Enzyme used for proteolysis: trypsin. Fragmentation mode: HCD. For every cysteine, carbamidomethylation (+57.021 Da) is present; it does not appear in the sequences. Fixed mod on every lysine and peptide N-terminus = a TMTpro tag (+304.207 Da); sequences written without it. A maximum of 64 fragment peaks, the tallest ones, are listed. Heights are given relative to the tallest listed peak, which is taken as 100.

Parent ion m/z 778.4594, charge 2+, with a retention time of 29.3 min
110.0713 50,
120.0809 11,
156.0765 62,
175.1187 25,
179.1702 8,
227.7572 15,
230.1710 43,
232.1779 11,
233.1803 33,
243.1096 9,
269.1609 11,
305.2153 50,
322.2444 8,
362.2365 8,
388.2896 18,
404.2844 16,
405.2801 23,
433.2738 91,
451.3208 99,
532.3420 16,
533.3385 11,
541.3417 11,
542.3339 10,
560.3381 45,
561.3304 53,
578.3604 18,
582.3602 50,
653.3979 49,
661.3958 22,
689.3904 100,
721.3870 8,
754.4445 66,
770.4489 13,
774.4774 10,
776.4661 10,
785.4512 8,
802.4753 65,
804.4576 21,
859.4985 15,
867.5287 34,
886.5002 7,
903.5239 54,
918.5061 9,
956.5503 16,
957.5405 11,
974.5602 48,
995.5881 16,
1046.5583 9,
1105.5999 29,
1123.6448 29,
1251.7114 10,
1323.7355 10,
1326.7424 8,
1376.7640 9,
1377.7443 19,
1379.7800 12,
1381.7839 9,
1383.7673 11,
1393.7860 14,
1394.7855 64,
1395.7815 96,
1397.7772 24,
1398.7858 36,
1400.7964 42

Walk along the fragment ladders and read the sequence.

Precursor m/z 778.4594, charge 2+, neutral mass 1554.904 Da.

y series read C-terminus first; origin at water plus a proton (19.018):
y1 451.3208: +432.3030 = K(+304.21)
y2 582.3602: +131.0394 = M
y3 653.3979: +71.0377 = A
y4 754.4445: +101.0466 = T
y5 867.5287: +113.0842 = L/I
y6 995.5881: +128.0594 = Q
y7 1123.6448: +128.0567 = Q
The gap from the last y ion to the whole peptide (MH+) is 432.27, which corresponds to Q with the terminal +304.21

b series, read from the N-terminus, beginning at a proton (1.007):
b1 433.2738: +432.2665 = Q with the terminal +304.21
b2 561.3304: +128.0566 = Q
b3 689.3904: +128.0600 = Q
b4 802.4753: +113.0849 = L/I
b5 903.5239: +101.0486 = T
b6 974.5602: +71.0363 = A
b7 1105.5999: +131.0397 = M
Beyond the last b ion, up to the whole peptide (MH+, less water): 432.30 = K(+304.21)

The sequence assigned to this spectrum is QQQLTAMK, and its computed mass is 1554.905 Da. Note that the steps do not separate L from I.

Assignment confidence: 0.99
Interpreted peaks:
305.2153  tag ion
405.2801  a1
433.2738  b1
451.3208  y1
533.3385  a2
561.3304  b2
582.3602  y2
653.3979  y3
661.3958  a3
689.3904  b3
754.4445  y4
774.4774  a4
785.4512  b4-NH3
802.4753  b4
867.5287  y5
886.5002  b5-NH3
903.5239  b5
956.5503  b6-H2O
957.5405  b6-NH3
974.5602  b6
995.5881  y6
1105.5999  b7
1123.6448  y7